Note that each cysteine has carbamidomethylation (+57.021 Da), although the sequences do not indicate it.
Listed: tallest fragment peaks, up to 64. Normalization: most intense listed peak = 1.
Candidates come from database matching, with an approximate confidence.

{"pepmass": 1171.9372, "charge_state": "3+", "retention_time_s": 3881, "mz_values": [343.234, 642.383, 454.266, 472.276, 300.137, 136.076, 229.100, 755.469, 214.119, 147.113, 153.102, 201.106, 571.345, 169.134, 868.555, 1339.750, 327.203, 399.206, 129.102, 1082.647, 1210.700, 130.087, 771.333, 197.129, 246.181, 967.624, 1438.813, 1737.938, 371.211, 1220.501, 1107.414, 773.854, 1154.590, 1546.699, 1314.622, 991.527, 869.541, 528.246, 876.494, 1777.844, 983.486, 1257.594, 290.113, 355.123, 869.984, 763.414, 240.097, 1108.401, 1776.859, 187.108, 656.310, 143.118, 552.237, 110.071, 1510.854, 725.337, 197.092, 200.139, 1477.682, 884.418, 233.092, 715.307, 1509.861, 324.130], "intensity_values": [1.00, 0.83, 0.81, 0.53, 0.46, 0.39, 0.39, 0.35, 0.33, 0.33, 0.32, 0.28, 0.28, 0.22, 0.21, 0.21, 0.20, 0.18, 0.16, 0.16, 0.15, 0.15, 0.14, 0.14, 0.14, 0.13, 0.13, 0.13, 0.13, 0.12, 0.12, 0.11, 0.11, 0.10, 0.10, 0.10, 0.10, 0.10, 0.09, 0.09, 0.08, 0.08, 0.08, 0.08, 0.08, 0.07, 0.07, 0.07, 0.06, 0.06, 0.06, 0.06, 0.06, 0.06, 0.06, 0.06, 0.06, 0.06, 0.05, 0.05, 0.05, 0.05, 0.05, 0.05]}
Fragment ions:
ion	m/z
imm(H)	110.071
y1-18	129.102
y1-17	130.087
imm(Y)	136.076
y1	147.113
internal PV-28	169.134
internal SV	187.108
internal PV	197.129
internal PM-28	201.106
internal PM	229.100
y2	246.181
internal PMA	300.137
internal GEH	324.130
y3	343.234
internal PMAV	399.206
y4-18	454.266
y4	472.276
internal PMAVE	528.246
y5	571.345
y6	642.383
internal PMAVEQ	656.310
y7	755.469
y8	868.555
y9	967.624
y10	1082.647
y11	1210.700
b23-18^2	1314.622
y12	1339.750
y13	1438.813
y14	1509.861
y14 isotope	1510.854
y16	1737.938
ID: (ac)-NIIGEHIDYCGYSVLPMAVEQDVLIAVEPVK
Match confidence: highly likely, 90%
Chemical formula: C158H249N37O49S2; Mass error: +9.3 ppm; Intensity explained: 72%; Protein: N-acetylgalactosamine kinase (GALK2, Q01415); Species: Homo sapiens; Neutral mass: 3512.790 Da; Residues the ladder does not order: N1-L15, P16-M17

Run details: The material is from Homo sapiens. Fragmentation was done with HCD.